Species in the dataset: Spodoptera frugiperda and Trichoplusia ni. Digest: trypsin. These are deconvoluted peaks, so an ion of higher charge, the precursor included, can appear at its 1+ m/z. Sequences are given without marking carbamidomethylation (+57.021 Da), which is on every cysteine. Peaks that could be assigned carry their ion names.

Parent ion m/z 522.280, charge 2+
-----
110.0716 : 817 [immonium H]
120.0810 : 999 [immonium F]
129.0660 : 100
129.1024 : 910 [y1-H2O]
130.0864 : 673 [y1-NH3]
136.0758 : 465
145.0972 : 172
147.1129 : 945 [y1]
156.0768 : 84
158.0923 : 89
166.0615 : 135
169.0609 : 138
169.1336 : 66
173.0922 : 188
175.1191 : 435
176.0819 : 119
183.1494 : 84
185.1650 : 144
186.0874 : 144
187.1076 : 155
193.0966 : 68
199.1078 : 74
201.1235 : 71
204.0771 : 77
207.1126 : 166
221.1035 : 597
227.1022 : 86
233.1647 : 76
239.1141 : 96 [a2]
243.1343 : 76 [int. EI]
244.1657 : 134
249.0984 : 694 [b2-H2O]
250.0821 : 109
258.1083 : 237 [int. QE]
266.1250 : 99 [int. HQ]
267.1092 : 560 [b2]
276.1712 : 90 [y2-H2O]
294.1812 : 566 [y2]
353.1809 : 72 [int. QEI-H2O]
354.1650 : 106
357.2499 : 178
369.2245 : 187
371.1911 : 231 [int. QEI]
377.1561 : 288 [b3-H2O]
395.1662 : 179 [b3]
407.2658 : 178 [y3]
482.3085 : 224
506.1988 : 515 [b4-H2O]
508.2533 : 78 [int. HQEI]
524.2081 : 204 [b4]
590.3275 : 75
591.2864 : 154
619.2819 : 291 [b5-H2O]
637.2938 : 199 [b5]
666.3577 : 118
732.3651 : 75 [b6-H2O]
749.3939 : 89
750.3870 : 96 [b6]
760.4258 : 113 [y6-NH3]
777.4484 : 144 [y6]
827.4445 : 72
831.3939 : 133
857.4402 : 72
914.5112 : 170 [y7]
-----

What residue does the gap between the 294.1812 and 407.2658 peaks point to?
The difference is 113.0846, which corresponds to leucine or isoleucine (L/I), residue mass 113.0841.

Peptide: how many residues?
Number of residues: 8.

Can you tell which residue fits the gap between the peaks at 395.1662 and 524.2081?
The match is glutamate (E): gap 129.0419, residue mass 129.0426.

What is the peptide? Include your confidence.
#1 EHQEILFK - high